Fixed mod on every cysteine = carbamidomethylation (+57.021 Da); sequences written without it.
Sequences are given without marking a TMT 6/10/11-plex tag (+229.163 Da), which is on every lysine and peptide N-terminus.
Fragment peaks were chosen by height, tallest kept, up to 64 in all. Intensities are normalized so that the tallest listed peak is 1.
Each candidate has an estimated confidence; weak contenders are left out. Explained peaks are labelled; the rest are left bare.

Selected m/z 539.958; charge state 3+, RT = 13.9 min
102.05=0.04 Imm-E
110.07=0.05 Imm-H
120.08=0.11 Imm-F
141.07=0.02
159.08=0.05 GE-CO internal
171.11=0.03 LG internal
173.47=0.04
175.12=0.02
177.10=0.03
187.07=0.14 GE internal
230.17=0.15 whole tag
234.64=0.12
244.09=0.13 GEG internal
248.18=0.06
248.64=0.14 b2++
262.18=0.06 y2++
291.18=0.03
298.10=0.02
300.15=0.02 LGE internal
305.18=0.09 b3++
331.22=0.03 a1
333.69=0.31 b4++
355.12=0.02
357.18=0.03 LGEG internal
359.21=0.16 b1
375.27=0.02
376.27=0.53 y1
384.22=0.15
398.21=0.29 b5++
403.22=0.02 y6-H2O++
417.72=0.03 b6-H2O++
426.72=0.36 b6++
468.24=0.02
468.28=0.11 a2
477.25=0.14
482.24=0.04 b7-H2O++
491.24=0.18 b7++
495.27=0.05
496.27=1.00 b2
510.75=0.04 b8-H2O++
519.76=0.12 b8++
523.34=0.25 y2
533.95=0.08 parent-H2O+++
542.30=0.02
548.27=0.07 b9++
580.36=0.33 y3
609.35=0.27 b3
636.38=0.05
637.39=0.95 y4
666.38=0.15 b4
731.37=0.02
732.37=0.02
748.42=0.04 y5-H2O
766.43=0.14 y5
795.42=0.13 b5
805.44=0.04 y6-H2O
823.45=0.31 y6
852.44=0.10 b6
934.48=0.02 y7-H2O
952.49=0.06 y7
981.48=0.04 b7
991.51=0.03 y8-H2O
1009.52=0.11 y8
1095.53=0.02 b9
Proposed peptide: EHLGEGEGGFK
Estimated confidence: firm
Alternative assignments: none
Mods: only the fixed ones | Bonds covered: 10 of 10 | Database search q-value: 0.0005 | Source protein: C2H2-type domain-containing protein (CTHT_0054450, G0SBQ9) | Taxon: Chaetomium thermophilum | Observed mass: 1616.852 Da | Residues the ladder does not order: none

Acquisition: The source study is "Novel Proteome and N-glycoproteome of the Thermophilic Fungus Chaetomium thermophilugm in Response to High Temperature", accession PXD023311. Organism(s): Thermochaetoides thermophila. Recorded for this sample: strain: CGMCC 3.17990; material: mycelium; medium: CCM medium; time: 3 days growth; temperature: 30, 50 and 55 °C mixed in one TMT set; fraction: 5. The protease used was trypsin. The instrument in this experiment was Q Exactive Plus; ions were fragmented by HCD.